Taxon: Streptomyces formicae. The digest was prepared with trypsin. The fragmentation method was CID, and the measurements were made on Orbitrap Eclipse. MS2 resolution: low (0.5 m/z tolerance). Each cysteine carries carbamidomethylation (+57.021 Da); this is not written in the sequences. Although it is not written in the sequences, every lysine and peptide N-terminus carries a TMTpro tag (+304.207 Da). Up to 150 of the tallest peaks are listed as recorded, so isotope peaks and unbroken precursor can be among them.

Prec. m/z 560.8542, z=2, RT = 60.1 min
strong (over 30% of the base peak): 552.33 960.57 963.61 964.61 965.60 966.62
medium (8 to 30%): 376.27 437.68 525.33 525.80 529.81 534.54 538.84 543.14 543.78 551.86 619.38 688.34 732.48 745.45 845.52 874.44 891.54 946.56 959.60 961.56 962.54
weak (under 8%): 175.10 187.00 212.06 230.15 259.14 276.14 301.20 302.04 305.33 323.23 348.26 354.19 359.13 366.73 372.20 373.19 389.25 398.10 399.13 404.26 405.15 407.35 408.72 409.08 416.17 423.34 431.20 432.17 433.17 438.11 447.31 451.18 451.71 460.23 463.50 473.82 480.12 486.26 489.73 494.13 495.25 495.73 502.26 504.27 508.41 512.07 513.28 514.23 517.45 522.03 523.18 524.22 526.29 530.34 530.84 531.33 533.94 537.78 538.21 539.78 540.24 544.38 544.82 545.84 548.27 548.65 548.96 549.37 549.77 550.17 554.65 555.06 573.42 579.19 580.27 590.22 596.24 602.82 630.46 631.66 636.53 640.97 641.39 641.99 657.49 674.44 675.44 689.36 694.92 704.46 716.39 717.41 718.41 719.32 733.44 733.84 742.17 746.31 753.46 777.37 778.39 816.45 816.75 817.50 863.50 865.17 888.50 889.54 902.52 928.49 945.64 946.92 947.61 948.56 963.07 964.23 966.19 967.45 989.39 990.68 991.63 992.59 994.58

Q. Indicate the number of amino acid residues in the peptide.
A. Residue count: 8.

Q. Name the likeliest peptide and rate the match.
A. AATAILTR - 99%

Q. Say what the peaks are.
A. y_1 175.10 | y_2 276.14 | y_3 389.25 | y_5 573.42 | y_6 674.44 | y_7 745.45 | b_1 376.27 | b_2 447.31 | b_3 548.27 | b_4 619.38 | b_5 732.48 | b_6 845.52 | b_7 946.56 | y_2-NH3 259.14 | y_3-NH3 372.20 | b_3-H2O 530.34 | b_7-H2O 928.49 | a_5 704.46 | parent-H2O++ 552.33 | y_3-NH3 isotope 373.19 | y_6 isotope 675.44 | b_5 isotope 733.44 | y_7 isotope 746.31

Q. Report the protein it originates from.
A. HTH tetR-type domain-containing protein (KY5_6750c, A0A291QJM4), residues 192 to 199.

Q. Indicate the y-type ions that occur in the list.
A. y1, y2, y3, y5, y6 and y7.

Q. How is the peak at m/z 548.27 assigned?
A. It is b_3 at m/z 548.27: the first 3 residues (AAT), charge 1+.

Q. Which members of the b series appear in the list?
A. b1, b2, b3, b4, b5, b6 and b7.